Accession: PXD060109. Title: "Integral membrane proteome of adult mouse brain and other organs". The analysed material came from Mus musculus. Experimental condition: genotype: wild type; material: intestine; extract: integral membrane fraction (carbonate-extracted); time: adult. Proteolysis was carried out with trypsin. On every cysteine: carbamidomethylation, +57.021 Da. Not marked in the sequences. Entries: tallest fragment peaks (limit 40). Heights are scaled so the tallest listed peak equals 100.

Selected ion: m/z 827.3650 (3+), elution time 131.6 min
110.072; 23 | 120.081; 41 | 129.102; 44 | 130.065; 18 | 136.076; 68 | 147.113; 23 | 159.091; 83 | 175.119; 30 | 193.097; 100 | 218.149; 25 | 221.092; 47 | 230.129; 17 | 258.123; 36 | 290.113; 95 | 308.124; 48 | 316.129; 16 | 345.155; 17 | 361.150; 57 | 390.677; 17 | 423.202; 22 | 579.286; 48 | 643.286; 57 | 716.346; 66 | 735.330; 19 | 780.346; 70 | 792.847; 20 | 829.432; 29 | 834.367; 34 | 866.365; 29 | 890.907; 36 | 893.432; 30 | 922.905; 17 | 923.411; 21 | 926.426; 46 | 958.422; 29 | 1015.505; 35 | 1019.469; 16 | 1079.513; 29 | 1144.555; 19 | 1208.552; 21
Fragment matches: 110.072 immonium H; 120.081 immonium F; 136.076 immonium Y; 159.091 immonium W; 175.119 y1; 193.097 a2; 221.092 b2; 230.129 int AW-CO; 258.123 int AW; 290.113 b3-H2O; 308.124 b3; 316.129 int EW; 345.155 int SAW; 361.150 b4-H2O; 390.677 y6 2+; 423.202 y3; 579.286 y5-CH4SO; 643.286 y5; 716.346 y6-CH4SO; 735.330 y11 2+; 780.346 y6; 792.847 y12 2+; 829.432 y7-CH4SO; 834.367 y13-CH4SO 2+; 866.365 y13 2+; 890.907 y14-CH4SO 2+; 893.432 y7; 922.905 y14 2+; 923.411 y14 2+ isotope; 926.426 y15-CH4SO 2+; 958.422 y15 2+; 1015.505 y8-CH4SO; 1079.513 y8; 1144.555 y9-CH4SO; 1208.552 y9
Assignment: GYSAWALM[Oxidation]DNFEWLHGYTM[Oxidation]R - very high
Molecular formula: C113H154N28O32S2
Monoisotopic mass: 2479.0725 Da
Precursor error: +0.3 ppm
Explained intensity: 92%
Bonds covered: 14 of 19
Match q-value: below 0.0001
Taxon: Mus musculus
Residues whose order the peaks leave open: G1-Y2, A4-W5, N10-F11, G16-Y17, T18-M19